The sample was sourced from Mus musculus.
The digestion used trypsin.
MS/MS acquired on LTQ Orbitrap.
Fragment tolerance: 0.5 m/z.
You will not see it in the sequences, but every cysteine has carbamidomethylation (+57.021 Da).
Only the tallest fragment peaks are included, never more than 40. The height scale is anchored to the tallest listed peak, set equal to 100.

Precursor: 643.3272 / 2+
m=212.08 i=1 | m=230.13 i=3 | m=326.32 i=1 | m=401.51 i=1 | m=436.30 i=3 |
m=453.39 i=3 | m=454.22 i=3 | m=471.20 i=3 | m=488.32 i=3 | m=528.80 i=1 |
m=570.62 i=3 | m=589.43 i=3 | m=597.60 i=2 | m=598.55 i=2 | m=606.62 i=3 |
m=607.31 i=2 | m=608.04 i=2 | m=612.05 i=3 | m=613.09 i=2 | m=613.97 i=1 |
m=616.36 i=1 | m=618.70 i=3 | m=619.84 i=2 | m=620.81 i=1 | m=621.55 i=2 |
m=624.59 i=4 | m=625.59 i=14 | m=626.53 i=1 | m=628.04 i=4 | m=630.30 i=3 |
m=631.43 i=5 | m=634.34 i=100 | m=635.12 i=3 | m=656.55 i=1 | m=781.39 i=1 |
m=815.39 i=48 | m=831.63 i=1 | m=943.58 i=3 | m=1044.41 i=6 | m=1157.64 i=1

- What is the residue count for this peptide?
  Its length is 11 residues.

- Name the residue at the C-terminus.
  Arginine, symbol R.

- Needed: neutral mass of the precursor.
  Neutral mass = 2 × (m/z − 1.00728) = 1284.640 Da.

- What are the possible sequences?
  QLTQPETSYGR[+6.0201]
Reliability: 99%
Not ruled out: none in contention

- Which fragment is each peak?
  453.39: b4-H2O
454.22: b4-NH3
488.32: y4
589.43: y5
634.34: precursor-H2O(2+)
815.39: y7
943.58: y8
1044.41: y9

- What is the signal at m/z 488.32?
  m/z 488.32 is assigned as y4, that is, the last 4 residues (SYGR), charge 1+.

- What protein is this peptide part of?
  Drebrin-like protein (Dbnl, Q62418), residues 297 to 307.

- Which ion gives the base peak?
  m/z 634.34 is due to precursor-H2O(2+), that is, the whole peptide after loss of water.

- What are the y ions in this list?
  y4, y5, y7, y8 and y9.